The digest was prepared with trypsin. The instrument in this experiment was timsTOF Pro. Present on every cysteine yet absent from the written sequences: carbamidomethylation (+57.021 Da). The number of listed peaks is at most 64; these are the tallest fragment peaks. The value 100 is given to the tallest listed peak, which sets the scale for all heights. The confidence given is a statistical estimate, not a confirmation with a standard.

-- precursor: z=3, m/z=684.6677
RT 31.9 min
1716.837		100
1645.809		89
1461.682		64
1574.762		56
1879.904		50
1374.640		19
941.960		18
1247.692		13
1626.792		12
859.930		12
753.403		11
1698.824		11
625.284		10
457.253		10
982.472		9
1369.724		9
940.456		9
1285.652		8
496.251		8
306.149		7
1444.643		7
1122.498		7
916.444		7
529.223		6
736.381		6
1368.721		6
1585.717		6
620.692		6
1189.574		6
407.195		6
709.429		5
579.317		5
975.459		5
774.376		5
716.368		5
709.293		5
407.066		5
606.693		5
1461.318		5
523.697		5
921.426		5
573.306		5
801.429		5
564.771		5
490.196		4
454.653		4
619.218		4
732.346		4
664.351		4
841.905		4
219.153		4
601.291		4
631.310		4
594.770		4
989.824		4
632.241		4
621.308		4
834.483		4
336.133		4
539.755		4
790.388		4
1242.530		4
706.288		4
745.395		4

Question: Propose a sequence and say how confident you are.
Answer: TAYAALSNACLYEGTYRK
ID confidence: confident, 99%

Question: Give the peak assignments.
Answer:
y6: 753.403
y7: 916.444
y9: 1189.574
y11: 1374.640
y12: 1461.682
y13: 1574.762
y14: 1645.809
y15: 1716.837
y16: 1879.904
y16(2+): 940.456
b4: 407.195
y12-17: 1444.643
y15-18: 1698.824
b6-18: 573.306
b8-18: 774.376

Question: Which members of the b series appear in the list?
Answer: b4.

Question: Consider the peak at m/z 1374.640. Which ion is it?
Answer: The signal at m/z 1374.640 is annotated y11: the last 11 residues (NACLYEGTYRK), charge 1+.

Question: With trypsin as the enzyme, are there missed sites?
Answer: Yes, 1; the enzyme did not cut after R17.